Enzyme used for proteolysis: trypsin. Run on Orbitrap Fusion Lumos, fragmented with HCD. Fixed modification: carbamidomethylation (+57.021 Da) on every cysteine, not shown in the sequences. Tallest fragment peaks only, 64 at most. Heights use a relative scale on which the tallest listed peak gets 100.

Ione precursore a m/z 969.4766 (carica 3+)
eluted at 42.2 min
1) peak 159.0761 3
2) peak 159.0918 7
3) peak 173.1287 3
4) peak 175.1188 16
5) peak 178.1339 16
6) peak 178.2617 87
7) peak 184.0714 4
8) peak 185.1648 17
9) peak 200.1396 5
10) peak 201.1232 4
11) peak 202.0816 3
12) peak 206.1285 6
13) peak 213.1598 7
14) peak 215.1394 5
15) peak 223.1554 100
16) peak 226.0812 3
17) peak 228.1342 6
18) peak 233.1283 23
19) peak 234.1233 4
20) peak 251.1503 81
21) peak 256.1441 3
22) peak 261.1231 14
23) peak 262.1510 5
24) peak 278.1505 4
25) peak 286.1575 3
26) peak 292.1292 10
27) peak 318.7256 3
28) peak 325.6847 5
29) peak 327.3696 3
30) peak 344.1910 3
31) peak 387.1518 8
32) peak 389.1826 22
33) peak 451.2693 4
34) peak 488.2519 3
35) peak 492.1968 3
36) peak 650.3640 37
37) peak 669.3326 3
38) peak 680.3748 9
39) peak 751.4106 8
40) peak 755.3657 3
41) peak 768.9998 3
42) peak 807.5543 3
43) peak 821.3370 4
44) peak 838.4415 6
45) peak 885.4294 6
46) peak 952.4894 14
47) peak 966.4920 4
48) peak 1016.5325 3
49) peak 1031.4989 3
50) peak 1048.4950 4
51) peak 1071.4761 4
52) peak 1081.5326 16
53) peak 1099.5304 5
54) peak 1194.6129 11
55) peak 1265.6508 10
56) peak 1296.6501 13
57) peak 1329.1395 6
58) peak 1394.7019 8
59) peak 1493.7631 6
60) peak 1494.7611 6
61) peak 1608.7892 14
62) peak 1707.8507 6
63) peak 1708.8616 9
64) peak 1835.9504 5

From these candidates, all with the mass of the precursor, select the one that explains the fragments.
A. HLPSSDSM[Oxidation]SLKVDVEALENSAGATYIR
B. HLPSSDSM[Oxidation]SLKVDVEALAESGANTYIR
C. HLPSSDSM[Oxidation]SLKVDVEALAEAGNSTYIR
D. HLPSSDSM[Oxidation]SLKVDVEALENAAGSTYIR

Choose A, HLPSSDSM[Oxidation]SLKVDVEALENSAGATYIR.

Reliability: 99%
Fragment assignments: int(SA) (159.08), int(SL-28) (173.13), y1 (175.12), int(NS-18) (184.07), int(SL) (201.12), int(NS) (202.08), a2 (223.16), b2 (251.15), int(PSSD) (387.15), y3 (451.27), y6 (680.37), y7 (751.41), y8 (838.44), y9 (952.49), b10 (1071.48), y10 (1081.53), y11 (1194.61), y12 (1265.65), y13 (1394.70), y14 (1493.76), y14 M+1 (1494.76), y15 (1608.79), y16 (1707.85), y16 M+1 (1708.86), y17 (1835.95)